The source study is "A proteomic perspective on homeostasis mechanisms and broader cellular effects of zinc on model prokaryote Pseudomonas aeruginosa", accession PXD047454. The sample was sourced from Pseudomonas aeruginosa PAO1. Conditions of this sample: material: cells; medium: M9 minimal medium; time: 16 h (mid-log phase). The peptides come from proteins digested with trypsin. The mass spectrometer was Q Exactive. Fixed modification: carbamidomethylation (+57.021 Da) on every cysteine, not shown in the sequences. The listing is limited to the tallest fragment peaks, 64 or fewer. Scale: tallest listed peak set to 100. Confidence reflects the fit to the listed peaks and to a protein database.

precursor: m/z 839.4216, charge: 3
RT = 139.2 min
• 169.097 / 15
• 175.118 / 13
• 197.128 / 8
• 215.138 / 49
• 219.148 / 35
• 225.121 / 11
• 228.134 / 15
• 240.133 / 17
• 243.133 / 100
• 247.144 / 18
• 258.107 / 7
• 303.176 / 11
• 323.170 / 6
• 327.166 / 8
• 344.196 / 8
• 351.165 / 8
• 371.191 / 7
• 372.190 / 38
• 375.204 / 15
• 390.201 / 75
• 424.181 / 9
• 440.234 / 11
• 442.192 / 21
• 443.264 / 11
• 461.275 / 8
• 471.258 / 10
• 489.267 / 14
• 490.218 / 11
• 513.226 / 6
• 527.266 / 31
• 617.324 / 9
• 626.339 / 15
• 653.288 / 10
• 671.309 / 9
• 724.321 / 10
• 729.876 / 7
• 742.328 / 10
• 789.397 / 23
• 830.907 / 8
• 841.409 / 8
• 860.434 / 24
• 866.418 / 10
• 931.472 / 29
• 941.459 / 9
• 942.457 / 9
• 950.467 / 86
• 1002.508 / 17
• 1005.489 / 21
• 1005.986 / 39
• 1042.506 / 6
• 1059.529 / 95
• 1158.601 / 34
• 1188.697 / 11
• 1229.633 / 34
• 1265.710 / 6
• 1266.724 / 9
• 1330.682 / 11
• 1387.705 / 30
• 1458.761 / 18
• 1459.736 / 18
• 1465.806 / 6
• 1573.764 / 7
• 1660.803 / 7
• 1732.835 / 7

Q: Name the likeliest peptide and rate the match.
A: ELFVQPAASDAGTAVGAAAYVSHQR [almost certain]

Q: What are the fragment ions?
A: b2 (243.133); y10 (1059.529); y20²⁺ (950.467); b3 (390.201); a2 (215.138); y21-NH3²⁺ (1005.986); b3-H2O (372.190); int(FV-CO) (219.148); y11 (1158.601); y12 (1229.633); y4 (527.266); y14 (1387.705); y8 (931.472); y7 (860.434); y6 (789.397); int(PAASD) (442.192); y21-H2O²⁺ (1005.489); int(FV) (247.144); y9 (1002.508); int(PAA) (240.133); y5 (626.339); int(VQ) (228.134); int(FVQ) (375.204); int(PA) (169.097); b4 (489.267); y1 (175.118); y13 (1330.682); y3 (440.234); y2 (303.176); b2-H2O (225.121); b4-H2O (471.258); y18²⁺ (866.418); y20-H2O²⁺ (941.459); b5 (617.324); int(PAAS) (327.166); y17²⁺ (830.907); a4 (461.275); y17 (1660.803); y16 (1573.764); y15²⁺ (729.876); int(PAASDA) (513.226); y10-NH3 (1042.506)

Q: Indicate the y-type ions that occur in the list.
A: y1, y2, y3, y4, y5, y6, y7, y8, y9, y10, y11, y12, y13, y14, y15, y16, y17, y18 and y20.

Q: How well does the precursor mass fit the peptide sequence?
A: Calculated m/z: 839.4225; error: -1.0 ppm.